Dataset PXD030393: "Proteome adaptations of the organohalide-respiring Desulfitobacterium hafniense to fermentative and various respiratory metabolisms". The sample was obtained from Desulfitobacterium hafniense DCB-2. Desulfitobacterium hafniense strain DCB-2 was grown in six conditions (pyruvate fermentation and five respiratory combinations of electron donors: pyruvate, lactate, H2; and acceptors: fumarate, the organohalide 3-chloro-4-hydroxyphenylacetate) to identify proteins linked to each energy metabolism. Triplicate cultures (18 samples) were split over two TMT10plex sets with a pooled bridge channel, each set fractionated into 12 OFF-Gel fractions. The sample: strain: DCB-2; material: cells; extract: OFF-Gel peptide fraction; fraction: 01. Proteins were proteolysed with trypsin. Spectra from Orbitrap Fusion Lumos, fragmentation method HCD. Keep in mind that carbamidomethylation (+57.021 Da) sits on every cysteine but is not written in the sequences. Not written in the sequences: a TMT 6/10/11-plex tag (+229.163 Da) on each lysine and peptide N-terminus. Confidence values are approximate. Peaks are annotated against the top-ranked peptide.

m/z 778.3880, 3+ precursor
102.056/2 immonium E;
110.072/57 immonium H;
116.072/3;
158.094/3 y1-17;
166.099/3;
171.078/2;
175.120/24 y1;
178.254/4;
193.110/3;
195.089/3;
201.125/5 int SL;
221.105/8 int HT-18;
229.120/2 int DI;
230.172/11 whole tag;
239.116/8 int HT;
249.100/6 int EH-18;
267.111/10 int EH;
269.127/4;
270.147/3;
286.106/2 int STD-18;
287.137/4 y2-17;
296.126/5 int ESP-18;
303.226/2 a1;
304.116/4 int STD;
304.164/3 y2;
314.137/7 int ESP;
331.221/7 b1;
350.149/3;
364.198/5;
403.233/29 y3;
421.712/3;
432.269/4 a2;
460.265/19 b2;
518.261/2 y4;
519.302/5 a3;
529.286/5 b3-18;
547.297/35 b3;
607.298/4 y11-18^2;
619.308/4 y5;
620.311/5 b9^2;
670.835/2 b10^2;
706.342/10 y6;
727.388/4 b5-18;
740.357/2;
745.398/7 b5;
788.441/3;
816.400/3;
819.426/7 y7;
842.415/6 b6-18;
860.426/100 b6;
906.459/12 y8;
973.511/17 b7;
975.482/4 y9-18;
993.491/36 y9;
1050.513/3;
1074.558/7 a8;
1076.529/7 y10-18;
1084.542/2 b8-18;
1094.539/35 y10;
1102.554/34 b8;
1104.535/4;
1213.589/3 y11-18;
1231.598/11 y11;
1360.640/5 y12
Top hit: TESPTDIEHTSSLSTDVER
Confidence: near certain, 99%
Could also be: none in contention
Calculated mass: 2332.1233 Da
Mass error: +8.1 ppm
Bonds covered: 17 of 18
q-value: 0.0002
Source protein: Diacylglycerol kinase catalytic region (Dhaf_2392, B8FTI7)
Residues: 42-60